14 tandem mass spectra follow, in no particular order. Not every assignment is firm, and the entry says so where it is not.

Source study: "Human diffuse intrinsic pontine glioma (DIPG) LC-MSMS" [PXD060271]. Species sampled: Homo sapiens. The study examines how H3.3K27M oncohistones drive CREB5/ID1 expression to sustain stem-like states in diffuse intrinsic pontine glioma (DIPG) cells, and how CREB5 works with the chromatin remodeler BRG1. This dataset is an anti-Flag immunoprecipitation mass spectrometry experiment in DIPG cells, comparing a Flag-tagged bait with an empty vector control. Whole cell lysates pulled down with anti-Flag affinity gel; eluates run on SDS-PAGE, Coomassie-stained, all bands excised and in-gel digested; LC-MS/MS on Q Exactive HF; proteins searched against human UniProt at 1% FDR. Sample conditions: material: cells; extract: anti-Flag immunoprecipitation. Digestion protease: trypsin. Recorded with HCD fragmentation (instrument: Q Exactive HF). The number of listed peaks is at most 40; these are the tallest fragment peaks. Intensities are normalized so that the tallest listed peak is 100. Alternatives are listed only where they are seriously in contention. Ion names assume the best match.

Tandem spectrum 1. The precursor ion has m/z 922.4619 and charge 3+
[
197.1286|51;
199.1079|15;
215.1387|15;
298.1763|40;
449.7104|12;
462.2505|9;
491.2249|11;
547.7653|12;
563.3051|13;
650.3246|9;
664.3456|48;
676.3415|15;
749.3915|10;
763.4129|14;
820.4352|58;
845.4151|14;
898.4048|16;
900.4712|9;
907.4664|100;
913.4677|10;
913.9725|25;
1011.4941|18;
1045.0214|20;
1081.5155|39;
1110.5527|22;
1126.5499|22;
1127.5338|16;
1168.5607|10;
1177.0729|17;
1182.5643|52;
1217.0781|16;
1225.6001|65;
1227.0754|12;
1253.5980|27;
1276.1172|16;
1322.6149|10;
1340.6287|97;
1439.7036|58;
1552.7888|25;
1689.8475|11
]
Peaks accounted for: 650.3246 y5; 749.3915 y6; 1081.5155 y9; 1182.5643 y10; 1253.5980 y11; 1340.6287 y12; 1439.7036 y13; 1552.7888 y14; 1689.8475 y15; 845.4151 y15^2; 1045.0214 y19^2; 1126.5499 y20^2; 1177.0729 y21^2; 1225.6001 y22^2; 1276.1172 y23^2; 215.1387 b2; 1322.6149 y12-H2O; 1168.5607 y21-NH3^2; 1217.0781 y22-NH3^2; 197.1286 b2-H2O; 298.1763 b3-H2O; 199.1079 internal-TP
Putative peptide: LTTPTYGDLNHLVSATM[Carbamidomethyl]SGVTTC[Carbamidomethyl]LR (leaning)

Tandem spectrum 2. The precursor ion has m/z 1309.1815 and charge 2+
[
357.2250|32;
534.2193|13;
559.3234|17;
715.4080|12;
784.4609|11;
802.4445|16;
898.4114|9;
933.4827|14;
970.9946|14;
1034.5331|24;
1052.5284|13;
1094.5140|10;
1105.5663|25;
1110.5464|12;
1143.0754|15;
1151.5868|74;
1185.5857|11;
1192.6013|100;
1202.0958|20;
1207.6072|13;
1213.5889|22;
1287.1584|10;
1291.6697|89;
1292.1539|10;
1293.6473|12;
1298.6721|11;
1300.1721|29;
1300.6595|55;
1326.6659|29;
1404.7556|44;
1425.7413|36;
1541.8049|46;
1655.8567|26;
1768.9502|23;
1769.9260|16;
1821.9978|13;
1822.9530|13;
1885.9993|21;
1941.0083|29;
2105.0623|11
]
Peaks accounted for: 357.2250 y3; 559.3234 y5; 715.4080 y7; 802.4445 y8; 933.4827 y9; 1034.5331 y10; 1105.5663 y11; 1192.6013 y12; 1291.6697 y13; 1404.7556 y14; 1541.8049 y15; 1655.8567 y16; 1768.9502 y17; 1941.0083 y19; 970.9946 y19^2; 1052.5284 y20^2; 1151.5868 y22^2; 1202.0958 y23^2; 1213.5889 b11; 1326.6659 b12; 1425.7413 b13; 1143.0754 y22-NH3^2; 1185.5857 a11; 1298.6721 a12; 1300.1721 prec-H2O^2; 1300.6595 prec-NH3^2; 534.2193 internal-PTYGD
Putative peptide: LTTPTYGDLNHLVSATMSGVTTS[Dehydrated]LR (doubtful) / LTTPTYGDLNHLVSATMSGVTT[Dehydrated]SLR (doubtful) / LTTPTYGDLNHLVSATMSGVT[Dehydrated]TSLR (doubtful)

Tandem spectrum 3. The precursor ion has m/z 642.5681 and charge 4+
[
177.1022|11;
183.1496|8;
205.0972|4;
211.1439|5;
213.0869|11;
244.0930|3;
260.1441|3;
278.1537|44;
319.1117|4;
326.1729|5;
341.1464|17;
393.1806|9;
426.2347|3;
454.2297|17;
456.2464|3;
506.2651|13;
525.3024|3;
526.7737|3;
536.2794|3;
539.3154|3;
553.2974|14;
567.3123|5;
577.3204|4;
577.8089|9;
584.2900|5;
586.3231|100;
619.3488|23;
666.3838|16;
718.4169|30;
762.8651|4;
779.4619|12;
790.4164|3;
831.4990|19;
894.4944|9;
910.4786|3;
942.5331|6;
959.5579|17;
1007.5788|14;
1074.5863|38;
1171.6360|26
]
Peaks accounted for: 910.4786 y7; 526.7737 y9^2; 584.2900 y10^2; 762.8651 y13^2; 205.0972 b2; 577.3204 y4-NH3; 177.1022 a2
Putative peptide: GFGFVTYATVEEVDAAMNARPH[Carbamidomethyl]K (doubtful)

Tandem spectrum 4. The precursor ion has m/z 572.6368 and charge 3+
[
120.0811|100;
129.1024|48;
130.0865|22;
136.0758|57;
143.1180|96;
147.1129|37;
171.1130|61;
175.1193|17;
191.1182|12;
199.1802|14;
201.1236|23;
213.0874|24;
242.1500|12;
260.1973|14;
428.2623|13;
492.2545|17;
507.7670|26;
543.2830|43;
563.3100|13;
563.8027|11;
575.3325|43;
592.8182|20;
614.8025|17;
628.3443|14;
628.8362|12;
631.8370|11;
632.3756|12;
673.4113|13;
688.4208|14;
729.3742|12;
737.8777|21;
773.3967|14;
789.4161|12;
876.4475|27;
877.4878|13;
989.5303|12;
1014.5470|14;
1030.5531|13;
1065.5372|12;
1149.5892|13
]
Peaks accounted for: no ion series assigned
Putative peptide: unidentified

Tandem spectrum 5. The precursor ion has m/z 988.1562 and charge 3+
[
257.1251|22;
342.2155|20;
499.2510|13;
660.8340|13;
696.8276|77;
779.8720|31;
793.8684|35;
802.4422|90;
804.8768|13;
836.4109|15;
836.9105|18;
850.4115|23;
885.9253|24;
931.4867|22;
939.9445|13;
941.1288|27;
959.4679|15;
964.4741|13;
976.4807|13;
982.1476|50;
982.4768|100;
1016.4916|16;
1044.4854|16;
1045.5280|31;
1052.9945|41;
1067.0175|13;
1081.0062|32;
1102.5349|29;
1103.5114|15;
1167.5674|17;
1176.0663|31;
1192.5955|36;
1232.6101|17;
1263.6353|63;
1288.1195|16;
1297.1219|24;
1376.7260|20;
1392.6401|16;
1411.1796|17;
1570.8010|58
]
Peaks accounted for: 802.4422 y8; 931.4867 y9; 1045.5280 y10; 1192.5955 y11; 1263.6353 y12; 1376.7260 y13; 1570.8010 y15; 1052.9945 y21^2; 1102.5349 y22^2; 1176.0663 y23^2; 1232.6101 y24^2; 1297.1219 y25^2; 964.4741 y29^3; 257.1251 b4; 499.2510 b6; 1392.6401 b15; 793.8684 b17^2; 850.4115 b18^2; 885.9253 b19^2; 959.4679 b20^2; 1016.4916 b21^2; 1081.0062 b22^2; 1044.4854 y21-NH3^2; 1167.5674 y23-NH3^2; 1288.1195 y25-H2O^2; 982.1476 prec-H2O^3; 982.4768 prec-NH3^3
Putative peptide: AAGGIELFVGGIGPDGHIAFNEPGSSLVSR and a potassium ion in place of a proton (+37.956 Da), position not fixed by the fragments (tentative)

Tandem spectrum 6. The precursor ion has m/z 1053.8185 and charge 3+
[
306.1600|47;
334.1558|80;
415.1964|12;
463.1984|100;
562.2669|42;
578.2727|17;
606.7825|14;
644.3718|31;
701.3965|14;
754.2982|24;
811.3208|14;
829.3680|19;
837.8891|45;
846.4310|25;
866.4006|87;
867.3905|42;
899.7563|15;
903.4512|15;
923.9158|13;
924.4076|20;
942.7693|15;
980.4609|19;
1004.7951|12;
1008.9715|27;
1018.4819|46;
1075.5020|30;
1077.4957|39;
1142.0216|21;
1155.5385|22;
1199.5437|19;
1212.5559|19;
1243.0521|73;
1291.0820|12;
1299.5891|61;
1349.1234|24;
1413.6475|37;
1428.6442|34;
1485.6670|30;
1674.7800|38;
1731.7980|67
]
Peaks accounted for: 644.3718 y5; 846.4310 y7; 1018.4819 y9; 1212.5559 y10; 606.7825 y10^2; 1731.7980 y15; 866.4006 y15^2; 923.9158 y16^2; 980.4609 y17^2; 1008.9715 y18^2; 1077.4957 y19^2; 1142.0216 y20^2; 1199.5437 y21^2; 1243.0521 y22^2; 1299.5891 y23^2; 1349.1234 y24^2; 899.7563 y24^3; 1413.6475 y25^2; 942.7693 y25^3; 1004.7951 y26^3; 334.1558 b2; 463.1984 b3; 562.2669 b4; 1428.6442 b12; 1291.0820 y23-NH3^2; 306.1600 a2; 415.1964 internal-WEV
Putative peptide: FWEVISDEHGIDPTGTYH[Carbamidomethyl]GDSDLQLDR (doubtful) / FWEVISDEHGIDPTGTYHGD[Carbamidomethyl]SDLQLDR (doubtful) / FWEVISDEHGIDPTGTYHGDSDLQLD[Carbamidomethyl]R (doubtful) / FWEVISDEHGIDPTGTYHGDSD[Carbamidomethyl]LQLDR (doubtful)

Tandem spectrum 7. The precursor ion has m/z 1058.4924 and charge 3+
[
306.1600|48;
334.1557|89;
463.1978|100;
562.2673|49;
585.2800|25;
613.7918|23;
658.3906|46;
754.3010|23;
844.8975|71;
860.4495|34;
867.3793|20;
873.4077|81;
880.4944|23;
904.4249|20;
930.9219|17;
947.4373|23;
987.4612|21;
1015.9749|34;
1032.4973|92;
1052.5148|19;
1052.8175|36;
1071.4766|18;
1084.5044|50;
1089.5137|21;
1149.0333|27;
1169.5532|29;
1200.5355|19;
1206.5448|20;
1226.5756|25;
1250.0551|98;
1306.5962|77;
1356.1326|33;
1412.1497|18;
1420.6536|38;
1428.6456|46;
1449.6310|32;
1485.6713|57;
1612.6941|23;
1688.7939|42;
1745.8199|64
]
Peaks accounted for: 658.3906 y5; 860.4495 y7; 1032.4973 y9; 1226.5756 y10; 613.7918 y10^2; 1745.8199 y15; 873.4077 y15^2; 930.9219 y16^2; 987.4612 y17^2; 1015.9749 y18^2; 1084.5044 y19^2; 1149.0333 y20^2; 1206.5448 y21^2; 1250.0551 y22^2; 1306.5962 y23^2; 1356.1326 y24^2; 904.4249 y24^3; 1420.6536 y25^2; 947.4373 y25^3; 334.1557 b2; 463.1978 b3; 562.2673 b4; 1200.5355 b10; 1428.6456 b12; 1071.4766 b18^2; 1412.1497 y25-NH3^2; 306.1600 a2; 1052.8175 prec-NH3^3
Putative peptide: FWEVISDEHGIDPTGTYH[Carbamidomethyl]GDSDLQLER (tentative) / FWEVISDEHGIDPTGTYHGD[Carbamidomethyl]SDLQLER (doubtful) / FWEVISDEHGID[Carbamidomethyl]PTGTYHGDSDLQLER (doubtful)

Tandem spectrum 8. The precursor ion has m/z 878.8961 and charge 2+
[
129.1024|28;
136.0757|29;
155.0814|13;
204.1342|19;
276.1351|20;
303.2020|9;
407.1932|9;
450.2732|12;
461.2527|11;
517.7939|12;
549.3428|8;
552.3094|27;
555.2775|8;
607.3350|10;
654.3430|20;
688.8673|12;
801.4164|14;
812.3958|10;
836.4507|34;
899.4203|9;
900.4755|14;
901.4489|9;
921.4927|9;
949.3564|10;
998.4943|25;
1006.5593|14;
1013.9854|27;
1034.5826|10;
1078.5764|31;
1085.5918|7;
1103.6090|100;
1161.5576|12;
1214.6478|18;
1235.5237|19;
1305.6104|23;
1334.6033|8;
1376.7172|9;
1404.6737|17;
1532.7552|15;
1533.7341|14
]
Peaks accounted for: no ion series assigned
Putative peptide: no reliable match

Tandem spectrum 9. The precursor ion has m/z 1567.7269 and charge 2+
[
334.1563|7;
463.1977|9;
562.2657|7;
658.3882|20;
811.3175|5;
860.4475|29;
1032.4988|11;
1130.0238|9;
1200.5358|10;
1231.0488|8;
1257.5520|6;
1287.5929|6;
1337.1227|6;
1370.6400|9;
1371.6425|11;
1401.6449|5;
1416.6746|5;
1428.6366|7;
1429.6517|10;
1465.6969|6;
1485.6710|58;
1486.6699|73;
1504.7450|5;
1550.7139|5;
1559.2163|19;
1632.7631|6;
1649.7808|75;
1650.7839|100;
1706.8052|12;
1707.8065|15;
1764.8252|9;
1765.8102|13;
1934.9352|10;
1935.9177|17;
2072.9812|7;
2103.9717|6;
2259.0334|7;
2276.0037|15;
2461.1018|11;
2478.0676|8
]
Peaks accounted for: 658.3882 y5; 860.4475 y7; 1032.4988 y9; 1465.6969 y13; 1649.7808 y15; 1764.8252 y16; 1934.9352 y18; 334.1563 b2; 463.1977 b3; 562.2657 b4; 1200.5358 b9; 1257.5520 b10; 1370.6400 b11; 1485.6710 b12; 1632.7631 y15-NH3; 1559.2163 prec-NH3^2; 1371.6425 b11 M+1; 1486.6699 b12 M+1; 1650.7839 y15 M+1
Putative peptide: FWEVISDEH[Carbamidomethyl]GIDPSGNYVGDSDLQLER (doubtful) / FWEVISDE[Carbamidomethyl]HGIDPSGNYVGDSDLQLER (doubtful) / FWEVISD[Carbamidomethyl]EHGIDPSGNYVGDSDLQLER (doubtful)

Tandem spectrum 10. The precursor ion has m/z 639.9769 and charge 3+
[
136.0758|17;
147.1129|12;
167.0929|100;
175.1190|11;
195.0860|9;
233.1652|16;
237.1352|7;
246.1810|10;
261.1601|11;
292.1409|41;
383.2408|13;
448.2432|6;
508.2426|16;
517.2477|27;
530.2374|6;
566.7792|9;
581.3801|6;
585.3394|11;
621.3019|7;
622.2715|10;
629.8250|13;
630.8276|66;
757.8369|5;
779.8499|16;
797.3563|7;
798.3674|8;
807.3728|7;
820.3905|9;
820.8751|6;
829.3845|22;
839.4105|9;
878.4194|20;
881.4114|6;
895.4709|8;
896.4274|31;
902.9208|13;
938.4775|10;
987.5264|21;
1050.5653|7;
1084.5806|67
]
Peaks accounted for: 175.1190 y1; 779.8499 y13^2; 829.3845 y14^2; 902.9208 y15^2; 261.1601 b2; 820.8751 y14-NH3^2; 233.1652 a2
Putative peptide: IFVGGIKEDTEEHHLR and a calcium ion in place of two protons (+37.947 Da), position not fixed by the fragments (doubtful) / LFVGGIKEDTEEHHLR, carrying a calcium ion in place of two protons (+37.947 Da) at an undetermined site (doubtful)

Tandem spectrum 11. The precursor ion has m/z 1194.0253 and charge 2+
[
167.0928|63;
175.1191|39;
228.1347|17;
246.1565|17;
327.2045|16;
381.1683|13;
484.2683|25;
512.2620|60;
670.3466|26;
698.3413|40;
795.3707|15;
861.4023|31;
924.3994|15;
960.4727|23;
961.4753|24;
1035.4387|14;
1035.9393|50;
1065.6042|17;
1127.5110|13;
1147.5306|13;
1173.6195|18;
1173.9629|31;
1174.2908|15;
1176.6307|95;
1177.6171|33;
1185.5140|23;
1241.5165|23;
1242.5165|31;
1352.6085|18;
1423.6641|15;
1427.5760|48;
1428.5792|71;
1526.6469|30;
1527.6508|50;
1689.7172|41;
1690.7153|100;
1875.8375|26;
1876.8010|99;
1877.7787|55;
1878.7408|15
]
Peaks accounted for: 175.1191 y1; 246.1565 y2; 795.3707 y7; 924.3994 y8; 1241.5165 y11; 1427.5760 y13; 1526.6469 y14; 1689.7172 y15; 1035.4387 y17^2; 512.2620 b4; 698.3413 b5; 861.4023 b6; 960.4727 b7; 484.2683 a4; 670.3466 a5; 1185.5140 prec-NH3^2; 961.4753 b7 M+1; 1242.5165 y11 M+1; 1428.5792 y13 M+1; 1527.6508 y14 M+1
Putative peptide: AFVH[Carbamidomethyl]WYVGEGMEEGEFSEAR (leaning)

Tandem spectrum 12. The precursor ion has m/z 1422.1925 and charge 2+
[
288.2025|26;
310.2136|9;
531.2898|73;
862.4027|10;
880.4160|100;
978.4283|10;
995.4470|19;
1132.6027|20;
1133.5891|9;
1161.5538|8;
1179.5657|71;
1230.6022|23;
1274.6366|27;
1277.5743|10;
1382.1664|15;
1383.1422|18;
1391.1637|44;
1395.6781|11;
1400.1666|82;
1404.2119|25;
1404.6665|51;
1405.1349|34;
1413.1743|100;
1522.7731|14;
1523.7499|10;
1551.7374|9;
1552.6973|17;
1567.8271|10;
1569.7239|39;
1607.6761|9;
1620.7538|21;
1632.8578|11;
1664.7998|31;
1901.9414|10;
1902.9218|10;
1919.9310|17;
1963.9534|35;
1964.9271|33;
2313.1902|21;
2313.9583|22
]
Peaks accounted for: 288.2025 y2; 531.2898 y4; 880.4160 y7; 995.4470 y8; 1179.5657 y10; 1569.7239 y13; 310.2136 b3; 1274.6366 b12; 1664.7998 b15; 1963.9534 b18; 862.4027 y7-H2O; 978.4283 y8-NH3; 1161.5538 y10-H2O; 1277.5743 y11-NH3; 1552.6973 y13-NH3; 1413.1743 prec-H2O^2
Putative peptide: IPVIENLGATLDQFDAIDFSDNEIR plus a potassium ion in place of a proton (+37.956 Da), site not determined (tentative)

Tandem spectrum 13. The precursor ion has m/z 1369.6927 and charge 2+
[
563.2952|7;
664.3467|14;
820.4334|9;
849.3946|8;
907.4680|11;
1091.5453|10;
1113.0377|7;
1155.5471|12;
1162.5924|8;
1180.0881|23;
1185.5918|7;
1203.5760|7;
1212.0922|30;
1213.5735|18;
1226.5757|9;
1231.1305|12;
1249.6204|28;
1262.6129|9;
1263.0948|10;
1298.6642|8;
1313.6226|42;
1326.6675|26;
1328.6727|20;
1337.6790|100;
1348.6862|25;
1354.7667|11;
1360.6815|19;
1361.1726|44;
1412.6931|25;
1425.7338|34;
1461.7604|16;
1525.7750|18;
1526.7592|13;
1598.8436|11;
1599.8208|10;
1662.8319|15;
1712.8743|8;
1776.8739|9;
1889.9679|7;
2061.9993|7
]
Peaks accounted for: 563.2952 y4; 664.3467 y5; 820.4334 y7; 907.4680 y8; 1155.5471 y10; 1226.5757 y11; 1313.6226 y12; 1412.6931 y13; 1525.7750 y14; 1662.8319 y15; 1776.8739 y16; 1889.9679 y17; 2061.9993 y19; 1113.0377 y20^2; 1212.0922 y22^2; 1262.6129 y23^2; 849.3946 b8; 1213.5735 b11; 1326.6675 b12; 1425.7338 b13; 1091.5453 y10-CH4SO; 1162.5924 y11-CH4SO; 1249.6204 y12-CH4SO; 1348.6862 y13-CH4SO; 1712.8743 y16-CH4SO; 1180.0881 y22-CH4SO^2; 1203.5760 y22-NH3^2; 1185.5918 a11; 1337.6790 prec-CH4SO^2; 1360.6815 prec-H2O^2; 1361.1726 prec-NH3^2
Putative peptide: LTTPTYGDLNHLVSATM[Oxidation]SGVTTC[Carbamidomethyl]LR[Methyl] (fairly confident)

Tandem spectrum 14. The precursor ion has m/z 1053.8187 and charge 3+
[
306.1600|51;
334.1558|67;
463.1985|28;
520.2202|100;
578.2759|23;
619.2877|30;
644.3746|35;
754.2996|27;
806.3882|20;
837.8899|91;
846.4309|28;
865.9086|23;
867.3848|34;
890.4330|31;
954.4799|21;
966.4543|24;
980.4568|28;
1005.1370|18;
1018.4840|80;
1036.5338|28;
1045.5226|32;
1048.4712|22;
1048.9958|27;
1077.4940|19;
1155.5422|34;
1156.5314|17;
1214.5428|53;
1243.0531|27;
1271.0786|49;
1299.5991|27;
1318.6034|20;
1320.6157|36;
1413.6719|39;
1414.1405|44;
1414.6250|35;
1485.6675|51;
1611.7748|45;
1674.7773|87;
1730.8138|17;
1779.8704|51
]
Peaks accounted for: 644.3746 y5; 846.4309 y7; 1018.4840 y9; 1155.5422 y10; 578.2759 y10^2; 1318.6034 y11; 1674.7773 y15; 837.8899 y15^2; 980.4568 y18^2; 1048.9958 y19^2; 1214.5428 y22^2; 1271.0786 y23^2; 1320.6157 y24^2; 334.1558 b2; 520.2202 b3; 619.2877 b4; 1485.6675 b12; 306.1600 a2
Putative peptide: FWE[Carbamidomethyl]VISDEHGIDPTGTYHGDSDLQLDR (tentative)